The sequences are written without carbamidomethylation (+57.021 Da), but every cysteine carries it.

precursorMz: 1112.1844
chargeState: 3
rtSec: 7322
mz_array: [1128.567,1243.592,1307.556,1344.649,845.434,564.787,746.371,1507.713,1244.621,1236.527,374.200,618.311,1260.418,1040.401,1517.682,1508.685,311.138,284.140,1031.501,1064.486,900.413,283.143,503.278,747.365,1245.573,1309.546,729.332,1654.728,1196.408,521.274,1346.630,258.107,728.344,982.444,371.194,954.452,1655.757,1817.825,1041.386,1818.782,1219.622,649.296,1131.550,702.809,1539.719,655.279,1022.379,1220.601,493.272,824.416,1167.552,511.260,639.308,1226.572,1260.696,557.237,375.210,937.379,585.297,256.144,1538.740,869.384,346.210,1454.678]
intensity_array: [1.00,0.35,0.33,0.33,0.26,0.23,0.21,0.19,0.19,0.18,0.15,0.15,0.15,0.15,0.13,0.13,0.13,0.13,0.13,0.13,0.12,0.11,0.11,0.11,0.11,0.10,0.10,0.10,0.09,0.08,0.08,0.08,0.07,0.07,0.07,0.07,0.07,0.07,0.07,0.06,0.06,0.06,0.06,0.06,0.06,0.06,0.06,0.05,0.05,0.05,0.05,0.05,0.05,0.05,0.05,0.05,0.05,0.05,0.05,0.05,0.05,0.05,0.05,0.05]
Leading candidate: AEGIFMDEM(+15.99)PVAPIYFYTDPWVQDENLK
Probability correct: 85%
Other contenders: AEGIFM(+15.99)DEMPVAPIYFYTDPWVQDENLK 15%
Localization is not certain.
Elemental formula: C154H220N32O47S2
Mass error: +1.9 ppm
Intensity explained: 64%
Backbone bonds with an ion: 16 of 27
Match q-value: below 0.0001
Protein match: Oligopeptide ABC transporter (Binding lipoprotein) (BATR1942_03350, A0ABM5LUU7)
Taxon: Bacillus atrophaeus
Stretches of unproven order: A1-G3, F5-M6, D7-M9, P10-V11, P13-I14, Y15-F16, E25-K28
Marked peaks for the leading candidate: 256.144 PW-CO internal | 258.107 b3 | 283.143 YF-CO internal | 284.140 PW internal | 311.138 YF internal | 371.194 b4 | 503.278 y4 | 521.274 PIYF internal | 564.787 y9 2+ | 618.311 y5 | 649.296 b6 | 728.344 y6-H2O | 729.332 y6-NH3 | 746.371 y6 | 845.434 y7 | 900.413 y14-H2O 2+ | 1022.379 b9-H2O | 1031.501 y8 | 1040.401 b9 | 1128.567 y9 | 1226.572 y10-NH3 | 1236.527 b11 | 1243.592 y10 | 1307.556 b12 | 1344.649 y11 | 1507.713 y12 | 1517.682 b14 | 1817.825 y14

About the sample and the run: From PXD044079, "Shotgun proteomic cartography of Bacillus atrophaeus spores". The specimen is from Bacillus atrophaeus ATCC 9372. Experimental condition: strain: ATCC 9372; material: spores; extract: SDS-PAGE single band, trypsin digest. The enzyme used for digestion was trypsin. MS/MS acquired on Q Exactive HF.